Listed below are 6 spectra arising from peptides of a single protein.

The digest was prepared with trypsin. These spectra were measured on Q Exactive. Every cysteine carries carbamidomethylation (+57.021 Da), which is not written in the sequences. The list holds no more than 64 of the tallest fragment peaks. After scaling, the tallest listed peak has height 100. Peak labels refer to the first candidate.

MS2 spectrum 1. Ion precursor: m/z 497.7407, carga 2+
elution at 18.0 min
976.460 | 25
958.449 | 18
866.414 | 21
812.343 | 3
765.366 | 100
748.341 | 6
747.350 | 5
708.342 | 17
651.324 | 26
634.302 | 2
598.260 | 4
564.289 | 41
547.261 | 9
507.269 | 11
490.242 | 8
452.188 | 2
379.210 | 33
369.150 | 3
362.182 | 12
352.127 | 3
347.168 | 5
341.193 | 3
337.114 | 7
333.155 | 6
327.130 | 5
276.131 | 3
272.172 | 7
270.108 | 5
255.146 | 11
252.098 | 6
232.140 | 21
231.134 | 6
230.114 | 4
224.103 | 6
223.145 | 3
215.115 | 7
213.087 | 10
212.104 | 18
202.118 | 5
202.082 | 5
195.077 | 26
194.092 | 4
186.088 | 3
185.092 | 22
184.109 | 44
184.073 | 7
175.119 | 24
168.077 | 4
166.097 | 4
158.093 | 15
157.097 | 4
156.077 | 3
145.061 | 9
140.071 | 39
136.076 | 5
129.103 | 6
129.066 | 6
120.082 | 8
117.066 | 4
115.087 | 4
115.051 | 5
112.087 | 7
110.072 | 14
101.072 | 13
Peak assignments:
175.119: y1
232.140: y2
379.210: y3
507.269: y4
564.289: y5
651.324: y6
708.342: y7
765.366: y8
866.414: y9
230.114: b2
158.093: y1-NH3
215.115: y2-NH3
362.182: y3-NH3
490.242: y4-NH3
547.261: y5-NH3
634.302: y6-NH3
747.350: y8-H2O
748.341: y8-NH3
212.104: b2-H2O
213.087: b2-NH3
270.108: b3-NH3
327.130: b4-NH3
598.260: b7-H2O
101.072: a1
202.118: a2
115.051: internal GG
117.066: internal GS-CO
145.061: internal GS
184.073: internal GGS-H2O
186.088: internal GQ
202.082: internal GGS
333.155: internal GQF
112.087: imm(R-NH3)
120.082: imm(F)
Assignment: QTGGSGQFGR
ID confidence: almost certain, 99%

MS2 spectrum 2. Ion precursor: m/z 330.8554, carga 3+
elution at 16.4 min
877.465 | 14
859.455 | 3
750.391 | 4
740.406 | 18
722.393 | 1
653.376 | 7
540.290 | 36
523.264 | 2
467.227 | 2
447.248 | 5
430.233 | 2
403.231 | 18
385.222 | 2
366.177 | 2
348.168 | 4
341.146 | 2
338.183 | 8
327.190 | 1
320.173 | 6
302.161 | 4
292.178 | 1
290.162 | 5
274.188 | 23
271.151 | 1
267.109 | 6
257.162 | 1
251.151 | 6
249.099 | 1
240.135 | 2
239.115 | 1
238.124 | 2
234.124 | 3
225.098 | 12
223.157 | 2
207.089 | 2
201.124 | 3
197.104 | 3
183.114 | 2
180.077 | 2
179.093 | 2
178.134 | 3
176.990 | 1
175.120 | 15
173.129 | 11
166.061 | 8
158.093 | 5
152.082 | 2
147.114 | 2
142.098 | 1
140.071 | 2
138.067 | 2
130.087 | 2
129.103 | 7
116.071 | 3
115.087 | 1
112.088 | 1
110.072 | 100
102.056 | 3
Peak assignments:
175.120: y1
274.188: y2
403.231: y3
540.290: y4
653.376: y5
327.190: y5++
740.406: y6
877.465: y7
251.151: b2
338.183: b3
158.093: y1-NH3
257.162: y2-NH3
385.222: y3-H2O
523.264: y4-NH3
722.393: y6-H2O
859.455: y7-H2O
430.233: y7-H2O++
320.173: b3-H2O
223.157: a2
173.129: internal SI-CO
183.114: internal SI-H2O
197.104: internal HS-CO
201.124: internal SI
207.089: internal HS-H2O
225.098: internal HS
239.115: internal HE-CO
249.099: internal HE-H2O
267.109: internal HE
348.168: internal HEV-H2O
366.177: internal HEV
467.227: internal SIHE
102.056: imm(E)
110.072: imm(H)
112.088: imm(R-NH3)
Assignment: IHSIHEVR
ID confidence: almost certain, 99%

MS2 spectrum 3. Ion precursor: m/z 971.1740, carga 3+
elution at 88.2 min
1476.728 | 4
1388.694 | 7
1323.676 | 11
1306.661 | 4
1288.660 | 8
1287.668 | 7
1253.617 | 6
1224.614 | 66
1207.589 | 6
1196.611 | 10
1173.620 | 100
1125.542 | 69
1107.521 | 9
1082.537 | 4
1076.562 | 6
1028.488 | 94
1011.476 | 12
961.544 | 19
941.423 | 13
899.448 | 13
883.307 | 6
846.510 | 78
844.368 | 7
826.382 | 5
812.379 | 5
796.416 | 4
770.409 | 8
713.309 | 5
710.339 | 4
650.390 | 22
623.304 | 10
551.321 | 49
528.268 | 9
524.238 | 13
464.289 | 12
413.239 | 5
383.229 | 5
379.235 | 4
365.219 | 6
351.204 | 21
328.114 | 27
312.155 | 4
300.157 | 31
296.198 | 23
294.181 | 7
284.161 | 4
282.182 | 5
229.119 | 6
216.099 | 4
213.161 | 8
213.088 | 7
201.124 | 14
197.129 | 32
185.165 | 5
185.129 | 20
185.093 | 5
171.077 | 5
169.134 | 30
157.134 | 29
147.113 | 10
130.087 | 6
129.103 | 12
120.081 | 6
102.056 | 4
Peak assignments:
147.113: y1
294.181: y2
351.204: y3
464.289: y4
551.321: y5
650.390: y6
846.510: y8
961.544: y9
1076.562: y10
1173.620: y11
1287.668: y12
1388.694: y13
1306.661: y24++
185.129: b2
300.157: b3
413.239: b4
528.268: b5
770.409: b7
899.448: b8
1028.488: b9
1125.542: b10
1224.614: b11
1323.676: b12
129.103: y1-H2O
130.087: y1-NH3
1011.476: b9-NH3
1107.521: b10-H2O
1207.589: b11-NH3
157.134: a2
1196.611: a11
169.134: internal PV-CO
185.093: internal PD-CO
185.165: internal VL-CO
197.129: internal PV
201.124: internal LS
213.088: internal PD
213.161: internal VL
216.099: internal TN
229.119: internal LD
296.198: internal PVV
312.155: internal DPV
328.114: internal PDD
383.229: internal PVVS
524.238: internal PDDPV
623.304: internal PDDPVV
102.056: imm(E)
120.081: imm(F)
Assignment: ALDLDKNEEPVVLSTNPDDPVVSLGFK
ID confidence: almost certain, 99%

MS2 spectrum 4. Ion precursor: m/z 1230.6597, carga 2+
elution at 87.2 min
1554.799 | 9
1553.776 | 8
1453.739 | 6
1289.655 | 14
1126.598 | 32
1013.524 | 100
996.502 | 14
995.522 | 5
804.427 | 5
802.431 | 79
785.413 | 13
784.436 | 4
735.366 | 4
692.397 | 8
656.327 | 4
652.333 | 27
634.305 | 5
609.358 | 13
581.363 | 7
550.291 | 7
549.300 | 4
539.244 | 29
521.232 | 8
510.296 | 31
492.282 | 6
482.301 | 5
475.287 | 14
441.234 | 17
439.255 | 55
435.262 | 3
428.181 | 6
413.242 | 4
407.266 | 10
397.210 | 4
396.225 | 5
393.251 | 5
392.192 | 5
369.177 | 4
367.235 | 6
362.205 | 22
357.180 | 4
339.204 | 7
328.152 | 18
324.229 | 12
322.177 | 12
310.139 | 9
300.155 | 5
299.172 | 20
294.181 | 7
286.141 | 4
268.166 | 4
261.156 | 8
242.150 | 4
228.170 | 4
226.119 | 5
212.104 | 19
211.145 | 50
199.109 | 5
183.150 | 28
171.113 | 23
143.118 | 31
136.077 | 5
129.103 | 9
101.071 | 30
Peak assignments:
261.156: y2
362.205: y3
475.287: y4
802.431: y7
1013.524: y9
1126.598: y10
1289.655: y11
1553.776: y13
171.113: b2
299.172: b3
396.225: b4
129.103: y1-H2O
785.413: y7-NH3
995.522: y9-H2O
996.502: y9-NH3
492.282: b5-NH3
143.118: a2
183.150: internal PL-CO
199.109: internal PT
211.145: internal PL
212.104: internal PN
226.119: internal QP
242.150: internal IQ
286.141: internal DAV
300.155: internal LDA
310.139: internal PTE-H2O
324.229: internal PLL
328.152: internal PTE
339.204: internal IQP
413.242: internal LLDA
428.181: internal TYY
439.255: internal PLLD
441.234: internal PTEI
539.244: internal PNPTE
609.358: internal PLLDAV
652.333: internal PNPTEI
656.327: internal PTEITN
101.071: imm(Q)
136.077: imm(Y)
Assignment: GIQPLLDAVTYYLPNPTEITNK
ID confidence: almost certain, 99%

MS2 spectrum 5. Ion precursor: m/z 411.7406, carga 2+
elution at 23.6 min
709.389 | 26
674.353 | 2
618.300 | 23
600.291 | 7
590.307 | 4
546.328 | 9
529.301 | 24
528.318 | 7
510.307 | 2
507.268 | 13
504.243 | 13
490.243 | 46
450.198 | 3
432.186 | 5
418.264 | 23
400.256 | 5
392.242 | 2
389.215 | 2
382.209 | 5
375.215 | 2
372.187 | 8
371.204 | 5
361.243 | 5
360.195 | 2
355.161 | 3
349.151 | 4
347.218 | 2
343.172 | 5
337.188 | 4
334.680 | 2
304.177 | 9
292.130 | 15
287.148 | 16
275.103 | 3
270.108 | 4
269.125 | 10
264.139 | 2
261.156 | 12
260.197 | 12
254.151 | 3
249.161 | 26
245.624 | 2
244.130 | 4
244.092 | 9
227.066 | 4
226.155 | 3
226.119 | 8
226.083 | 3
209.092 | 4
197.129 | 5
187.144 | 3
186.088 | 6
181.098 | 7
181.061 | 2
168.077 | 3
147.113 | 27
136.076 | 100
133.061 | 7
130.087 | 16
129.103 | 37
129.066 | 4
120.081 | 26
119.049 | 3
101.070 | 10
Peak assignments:
147.113: y1
260.197: y2
361.243: y3
418.264: y4
546.328: y5
709.389: y6
129.103: y1-H2O
130.087: y1-NH3
400.256: y4-H2O
528.318: y5-H2O
529.301: y5-NH3
249.161: a2
186.088: internal QG
292.130: internal YQ
349.151: internal YQG
450.198: internal YQGT
101.070: imm(Q)
136.076: imm(Y)
Assignment: IYQGTLK
ID confidence: almost certain, 99%
Further peaks fit a co-eluting peptide: FRADQIDQNK [z=3] - y2 261.156, b2 304.177, b3 375.215, y3 389.215, b4 490.243, y4 504.243, b5 618.300

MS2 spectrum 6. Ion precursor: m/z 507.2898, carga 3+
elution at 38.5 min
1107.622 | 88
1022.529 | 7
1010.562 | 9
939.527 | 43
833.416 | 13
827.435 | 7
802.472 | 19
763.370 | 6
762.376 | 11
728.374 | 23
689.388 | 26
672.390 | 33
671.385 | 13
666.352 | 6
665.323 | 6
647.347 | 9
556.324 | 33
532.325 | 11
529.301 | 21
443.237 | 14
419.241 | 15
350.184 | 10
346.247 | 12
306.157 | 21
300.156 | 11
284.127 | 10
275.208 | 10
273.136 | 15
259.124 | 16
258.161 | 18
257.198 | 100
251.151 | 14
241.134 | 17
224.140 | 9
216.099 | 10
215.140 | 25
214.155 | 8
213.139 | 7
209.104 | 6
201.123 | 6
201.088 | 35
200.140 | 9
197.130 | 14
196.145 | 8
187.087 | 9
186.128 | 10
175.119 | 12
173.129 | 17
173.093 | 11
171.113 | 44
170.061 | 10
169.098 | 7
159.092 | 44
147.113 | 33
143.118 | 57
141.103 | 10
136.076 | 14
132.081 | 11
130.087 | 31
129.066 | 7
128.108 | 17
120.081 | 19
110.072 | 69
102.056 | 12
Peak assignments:
147.113: y1
275.208: y2
346.247: y3
689.388: y6
802.472: y7
939.527: y8
1010.562: y9
1107.622: y10
171.113: b2
300.156: b3
130.087: y1-NH3
257.198: y2-H2O
143.118: a2
306.157: internal PAH
419.241: internal IPAH
532.325: internal PAHLL
102.056: imm(E)
110.072: imm(H)
Assignment: VAEIPAHLLDDAKK
ID confidence: almost certain, 99%

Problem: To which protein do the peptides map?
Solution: Elongation factor G (fusA, A0AA87NRK8, Treponema medium).

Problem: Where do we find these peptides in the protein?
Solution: IHSIHEVR (35-42), VAEIPAHLLDDAKK (197-210), GIQPLLDAVTYYLPNPTEITNK (266-287), ALDLDKNEEPVVLSTNPDDPVVSLGFK (288-314), IYQGTLK (328-334), QTGGSGQFGR (496-505).

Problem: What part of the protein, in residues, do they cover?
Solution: 13%, that is 88 of 696 residues.